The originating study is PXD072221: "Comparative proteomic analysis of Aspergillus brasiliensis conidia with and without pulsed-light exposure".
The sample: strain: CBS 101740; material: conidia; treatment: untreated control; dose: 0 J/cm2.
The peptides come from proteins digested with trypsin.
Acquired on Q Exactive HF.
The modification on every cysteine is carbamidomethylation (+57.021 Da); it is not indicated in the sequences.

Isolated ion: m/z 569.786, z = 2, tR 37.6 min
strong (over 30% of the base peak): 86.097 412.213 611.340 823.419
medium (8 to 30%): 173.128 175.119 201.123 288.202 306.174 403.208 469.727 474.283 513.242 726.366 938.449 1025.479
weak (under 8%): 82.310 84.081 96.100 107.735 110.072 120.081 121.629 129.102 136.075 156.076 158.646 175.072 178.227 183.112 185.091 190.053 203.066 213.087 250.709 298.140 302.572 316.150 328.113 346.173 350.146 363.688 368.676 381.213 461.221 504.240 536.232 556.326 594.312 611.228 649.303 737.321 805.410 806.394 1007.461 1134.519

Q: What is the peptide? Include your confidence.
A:
  ISDPDHWLR - firm, 99%

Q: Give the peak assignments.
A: L/I immonium at 86.097; H immonium at 110.072; a2 at 173.128; internal SD-28 at 175.072; y1 at 175.119; b2-18 at 183.112; internal DP-28 at 185.091; b2 at 201.123; internal SD at 203.066; internal DP at 213.087; y2 at 288.202; b3-18 at 298.140; y4^2 at 306.174; b3 at 316.150; internal DPD at 328.113; internal PDH at 350.146; y5^2 at 363.688; y6-18^2 at 403.208; y6^2 at 412.213; y7^2 at 469.727; y3 at 474.283; y8-18^2 at 504.240; y8^2 at 513.242; y4-17 at 594.312; y4 at 611.340; internal PDHWL at 649.303; y5 at 726.366; y6-18 at 805.410; y6-17 at 806.394; y6 at 823.419; y7 at 938.449; y8-18 at 1007.461; y8 at 1025.479